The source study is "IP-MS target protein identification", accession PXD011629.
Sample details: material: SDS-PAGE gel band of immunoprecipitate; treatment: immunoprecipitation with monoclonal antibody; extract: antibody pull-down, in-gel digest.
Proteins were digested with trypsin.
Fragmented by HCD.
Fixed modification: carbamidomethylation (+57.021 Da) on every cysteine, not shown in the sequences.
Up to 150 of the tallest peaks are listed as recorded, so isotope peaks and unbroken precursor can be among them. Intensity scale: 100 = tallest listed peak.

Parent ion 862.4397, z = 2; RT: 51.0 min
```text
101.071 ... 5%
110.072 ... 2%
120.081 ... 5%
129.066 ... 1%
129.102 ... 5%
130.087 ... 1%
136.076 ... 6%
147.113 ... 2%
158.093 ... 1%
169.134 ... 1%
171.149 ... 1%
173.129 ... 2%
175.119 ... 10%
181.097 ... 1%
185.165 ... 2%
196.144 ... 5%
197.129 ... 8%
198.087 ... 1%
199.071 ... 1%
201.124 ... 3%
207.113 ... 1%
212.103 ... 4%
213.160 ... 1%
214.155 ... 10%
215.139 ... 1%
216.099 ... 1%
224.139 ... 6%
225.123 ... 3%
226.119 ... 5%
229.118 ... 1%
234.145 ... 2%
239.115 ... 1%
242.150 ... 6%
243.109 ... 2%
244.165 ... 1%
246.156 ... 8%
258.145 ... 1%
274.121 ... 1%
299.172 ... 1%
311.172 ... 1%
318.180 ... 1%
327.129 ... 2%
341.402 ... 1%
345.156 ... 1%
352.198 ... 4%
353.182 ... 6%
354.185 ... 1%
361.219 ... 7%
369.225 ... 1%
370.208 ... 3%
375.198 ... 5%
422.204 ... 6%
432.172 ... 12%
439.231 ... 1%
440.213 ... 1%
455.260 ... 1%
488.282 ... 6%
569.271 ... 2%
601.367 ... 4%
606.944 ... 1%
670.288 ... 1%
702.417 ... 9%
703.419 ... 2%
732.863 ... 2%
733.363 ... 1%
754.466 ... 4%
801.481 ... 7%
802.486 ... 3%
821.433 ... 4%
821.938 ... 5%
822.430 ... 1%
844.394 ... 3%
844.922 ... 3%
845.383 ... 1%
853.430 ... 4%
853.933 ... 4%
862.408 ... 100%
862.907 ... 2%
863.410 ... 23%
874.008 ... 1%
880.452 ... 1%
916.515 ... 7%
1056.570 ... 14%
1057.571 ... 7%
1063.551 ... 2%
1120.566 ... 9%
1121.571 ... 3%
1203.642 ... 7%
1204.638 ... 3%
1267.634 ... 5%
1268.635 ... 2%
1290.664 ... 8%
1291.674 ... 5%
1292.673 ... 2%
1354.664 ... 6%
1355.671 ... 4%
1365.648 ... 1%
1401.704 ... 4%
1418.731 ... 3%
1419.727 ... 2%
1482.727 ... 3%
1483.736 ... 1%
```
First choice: QLQSFGM(ox)DVTLLEAR
Match confidence: 99%
Other possibilities: -
Molecular formula: C74H122N20O25S
Theoretical neutral mass: 1722.8611 Da
Error: +2.2 ppm
Precursor neutral mass: 1722.865 Da
Order taken from the database: Q1-L2
Labelled peaks:
y10-CH4SO 1056.570
a2 214.155
y1 175.119
y10 1120.566
y6 702.417
y12-CH4SO 1290.664
TL-H2O internal 197.129
y2 246.156
y10-CH4SO isotope 1057.571
y11-CH4SO 1203.642
y7 801.481
y8 916.515
b3-NH3 353.182
b2 242.150
y4 488.282
y12 1354.664
b2-H2O 224.139
y12-CH4SO isotope 1291.674
y11 1267.634
immonium F 120.081
y3 375.198
a1 101.071
y12 isotope 1355.671
y5 601.367
b3-H2O 352.198
parent-H2O++ isotope 853.933
parent-H2O++ 853.430
y13-CH4SO 1418.731
b2-NH3 225.123
y10 isotope 1121.571
y11-CH4SO isotope 1204.638
y13 1482.727
y7 isotope 802.486
b3 370.208
VT internal 201.124
y13-CH4SO isotope 1419.727
y11 isotope 1268.635
VT-CO internal 173.129
y6 isotope 703.419
y13-H2O++ 732.863
y9 1063.551
y12-CH4SO 2nd isotope 1292.673
b4-NH3 440.213
y13 isotope 1483.736
b4-H2O 439.231
QS-H2O internal 198.087
TL internal 215.139
y13-H2O++ isotope 733.363
QS internal 216.099
b3-NH3 isotope 354.185
y1-NH3 158.093